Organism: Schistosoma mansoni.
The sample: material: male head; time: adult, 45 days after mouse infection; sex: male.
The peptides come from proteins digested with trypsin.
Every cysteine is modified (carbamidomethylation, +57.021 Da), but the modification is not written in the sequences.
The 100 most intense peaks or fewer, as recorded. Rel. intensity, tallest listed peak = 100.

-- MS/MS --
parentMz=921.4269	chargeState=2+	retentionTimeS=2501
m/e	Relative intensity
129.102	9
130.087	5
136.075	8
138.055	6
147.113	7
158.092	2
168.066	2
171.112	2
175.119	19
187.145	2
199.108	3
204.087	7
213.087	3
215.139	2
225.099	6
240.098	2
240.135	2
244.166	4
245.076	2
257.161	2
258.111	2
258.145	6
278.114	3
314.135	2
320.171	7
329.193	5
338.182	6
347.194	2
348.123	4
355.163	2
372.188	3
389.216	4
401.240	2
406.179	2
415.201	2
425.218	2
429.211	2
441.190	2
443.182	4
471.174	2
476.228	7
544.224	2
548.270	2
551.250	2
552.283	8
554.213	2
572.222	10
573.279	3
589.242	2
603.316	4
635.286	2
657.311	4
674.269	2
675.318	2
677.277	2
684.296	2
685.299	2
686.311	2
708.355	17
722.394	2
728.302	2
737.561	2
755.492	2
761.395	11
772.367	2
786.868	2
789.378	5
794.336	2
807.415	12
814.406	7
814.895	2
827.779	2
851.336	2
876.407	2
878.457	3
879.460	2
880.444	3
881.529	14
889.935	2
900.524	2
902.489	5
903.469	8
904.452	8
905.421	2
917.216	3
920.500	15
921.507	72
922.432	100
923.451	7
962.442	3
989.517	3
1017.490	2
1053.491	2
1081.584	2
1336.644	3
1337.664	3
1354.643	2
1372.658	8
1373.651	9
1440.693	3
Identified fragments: [(129.102, "y1-H2O"), (130.087, "y1-NH3"), (136.075, "immonium Y"), (147.113, "y1"), (257.161, "y2-H2O"), (258.145, "y2-NH3"), (320.171, "b3-H2O"), (338.182, "b3"), (372.188, "y3-NH3"), (389.216, "y3"), (425.218, "b4"), (552.283, "y4"), (589.242, "b11 2+"), (657.311, "b6-H2O"), (675.318, "b6"), (722.394, "y6"), (1053.491, "y9")]
Peptide: ISHSSYNSPM[Oxidation]GLYNQK (confidence 0.99)
Elemental formula: C79H120N22O27S | Mass error: -1.2 ppm | Intensity explained: 14% | Backbone bonds with an ion: 9 of 15 | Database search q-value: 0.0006 | From protein: Putative pdz and lim domain protein (G4VPH8) | Precursor neutral mass: 1840.839 Da